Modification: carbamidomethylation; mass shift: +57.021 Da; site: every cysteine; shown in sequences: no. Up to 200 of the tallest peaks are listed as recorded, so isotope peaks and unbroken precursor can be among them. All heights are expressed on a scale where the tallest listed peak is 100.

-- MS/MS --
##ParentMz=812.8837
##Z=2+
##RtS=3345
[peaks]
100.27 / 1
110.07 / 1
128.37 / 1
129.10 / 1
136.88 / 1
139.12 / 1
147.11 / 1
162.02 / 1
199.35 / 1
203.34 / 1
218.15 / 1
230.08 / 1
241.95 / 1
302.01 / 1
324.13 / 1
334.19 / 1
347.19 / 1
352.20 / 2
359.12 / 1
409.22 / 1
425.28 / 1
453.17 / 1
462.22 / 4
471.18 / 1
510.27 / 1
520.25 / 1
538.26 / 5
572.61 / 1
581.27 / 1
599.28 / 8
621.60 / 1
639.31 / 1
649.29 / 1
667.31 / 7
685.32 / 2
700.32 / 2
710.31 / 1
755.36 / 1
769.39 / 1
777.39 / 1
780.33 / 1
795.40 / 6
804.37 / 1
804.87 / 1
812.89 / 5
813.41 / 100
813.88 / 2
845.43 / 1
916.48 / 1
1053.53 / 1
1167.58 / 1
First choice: DNEVNHALEQQEAK - 0.90
Mods: none; Share of listed intensity explained: 6%; Bonds covered: 10 of 13; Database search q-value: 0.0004; Observed mass: 1623.753 Da
Ions assigned: y1+ (147.11), y2+ (218.15), y3+ (347.19), y7+ (845.43), y8+ (916.48), y9+ (1053.53), y10+ (1167.58), y13++ (755.36), b2+ (230.08), b3+ (359.12), b7+ (780.33), y1-H2O+ (129.10), precursor-NH3++ (804.37), immonium H (110.07), precursor-NH3++ isotope (804.87)

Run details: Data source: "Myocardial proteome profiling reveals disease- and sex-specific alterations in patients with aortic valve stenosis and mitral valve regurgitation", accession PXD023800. Taxonomy: Homo sapiens. The sample: run type: pooled QC; method: Q Exactive HF-X, label-free data-dependent acquisition, unfractionated. Cleavage enzyme: trypsin. MS/MS fragmentation: HCD.